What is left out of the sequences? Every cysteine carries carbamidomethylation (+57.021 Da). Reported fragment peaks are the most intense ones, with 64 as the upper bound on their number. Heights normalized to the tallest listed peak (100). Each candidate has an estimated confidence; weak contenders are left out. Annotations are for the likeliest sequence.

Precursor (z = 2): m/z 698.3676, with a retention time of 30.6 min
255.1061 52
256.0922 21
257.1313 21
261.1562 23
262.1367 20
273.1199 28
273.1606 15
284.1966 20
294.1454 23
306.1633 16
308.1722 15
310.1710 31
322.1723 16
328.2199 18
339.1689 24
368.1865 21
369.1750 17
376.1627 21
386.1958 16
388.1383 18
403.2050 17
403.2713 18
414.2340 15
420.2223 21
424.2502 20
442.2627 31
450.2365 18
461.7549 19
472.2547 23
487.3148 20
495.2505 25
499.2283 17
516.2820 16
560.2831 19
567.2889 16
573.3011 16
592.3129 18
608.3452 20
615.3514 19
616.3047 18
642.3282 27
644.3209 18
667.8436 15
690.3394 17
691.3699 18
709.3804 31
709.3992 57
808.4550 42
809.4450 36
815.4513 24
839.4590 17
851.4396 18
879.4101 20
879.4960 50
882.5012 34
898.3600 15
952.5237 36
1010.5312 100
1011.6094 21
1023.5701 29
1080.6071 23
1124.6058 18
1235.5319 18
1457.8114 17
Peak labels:
310.1710 y2 +YK
495.2505 y4 +GQ
608.3452 y5 +L
709.3804 y6 +T
808.4550 y7 +V
879.4960 y8 +A
1010.5312 y9 +M
273.1199 b3 +GNT
386.1958 b4 +L
420.2223 y3-H2O
691.3699 y6-H2O
255.1061 b3-H2O
256.0922 b3-NH3
368.1865 b4-H2O
369.1750 b4-NH3
499.2283 b5-H2O
Ranking:
#1 GNTLMAVTLGQYK | secure
Modified residues: none
Error: -1.5 ppm
Matched intensity: 33%
Backbone bonds with an ion: 8 of 12
Protein: N-acetylgalactosamine-6-sulfatase (Galns, Q571E4)
Residues: 385-397
Taxon: Mus musculus
Residues whose order the peaks leave open: G1-T3, G10-Q11, Y12-K13

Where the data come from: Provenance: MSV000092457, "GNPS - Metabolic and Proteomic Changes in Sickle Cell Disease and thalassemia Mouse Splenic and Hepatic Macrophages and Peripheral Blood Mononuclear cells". Taxon: Mus musculus. Sample details: material: spleen macrophages; health: beta-thalassemia; genotype: Hbbth3/+ (heterozygous beta1/beta2 globin deletion). The protease used was trypsin. MS/MS acquired on timsTOF Pro 2.